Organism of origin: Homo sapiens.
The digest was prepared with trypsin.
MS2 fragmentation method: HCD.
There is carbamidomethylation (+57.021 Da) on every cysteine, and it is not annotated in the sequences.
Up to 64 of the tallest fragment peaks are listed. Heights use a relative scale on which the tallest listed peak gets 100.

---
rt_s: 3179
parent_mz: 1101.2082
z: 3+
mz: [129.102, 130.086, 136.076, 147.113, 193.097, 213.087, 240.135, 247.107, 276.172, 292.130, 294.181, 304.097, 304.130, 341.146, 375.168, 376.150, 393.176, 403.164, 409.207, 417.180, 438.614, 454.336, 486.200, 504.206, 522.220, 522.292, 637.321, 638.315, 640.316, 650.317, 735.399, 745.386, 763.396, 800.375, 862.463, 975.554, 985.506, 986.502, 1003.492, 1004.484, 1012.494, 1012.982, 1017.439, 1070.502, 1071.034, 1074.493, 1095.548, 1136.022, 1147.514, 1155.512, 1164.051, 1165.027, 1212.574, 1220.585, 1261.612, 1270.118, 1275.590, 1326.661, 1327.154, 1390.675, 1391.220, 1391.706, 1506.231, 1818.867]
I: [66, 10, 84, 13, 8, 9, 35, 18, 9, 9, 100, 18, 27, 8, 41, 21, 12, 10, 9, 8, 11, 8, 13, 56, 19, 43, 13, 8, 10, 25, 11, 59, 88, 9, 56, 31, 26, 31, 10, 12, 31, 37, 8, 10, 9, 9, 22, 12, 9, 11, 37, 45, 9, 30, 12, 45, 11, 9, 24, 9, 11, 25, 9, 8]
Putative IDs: {"AGYTEKIVIGMDVAASEFYRDGKYDLDFK": "99%"}
PTMs: none
Formula: C150H225N35O47S
Monoisotopic mass: 3300.6013 Da
Error: +0.5 ppm
Share of listed intensity explained: 73%
Cleavages seen: 15 of 28
Order taken from the database: A1-Y3, G10-D12, V13-D21, G22-K23
Peak labels: y1 at 147.113, y2 at 294.181, y3 at 409.207, y4 at 522.292, y5 at 637.321, y6 at 800.375, y8 at 985.506, y17++ at 1012.494, y20++ at 1164.051, y21++ at 1220.585, y22++ at 1270.118, y23++ at 1326.661, b3 at 292.130, b4 at 393.176, b5 at 522.220, b6 at 650.317, b7 at 763.396, b8 at 862.463, b9 at 975.554, b25++ at 1390.675, y1-H2O at 129.102, y1-NH3 at 130.086, y2-H2O at 276.172, y17-H2O++ at 1003.492, y20-NH3++ at 1155.512, b4-H2O at 375.168, b5-H2O at 504.206, b7-H2O at 745.386, b12-NH3 at 1261.612, prec-NH3+++ at 1095.548, internal GMD at 304.097, internal GMDV at 403.164, internal IGMD at 417.180, internal KIVI at 454.336, imm(Y) at 136.076, y8 isotope at 986.502, y23++ isotope at 1327.154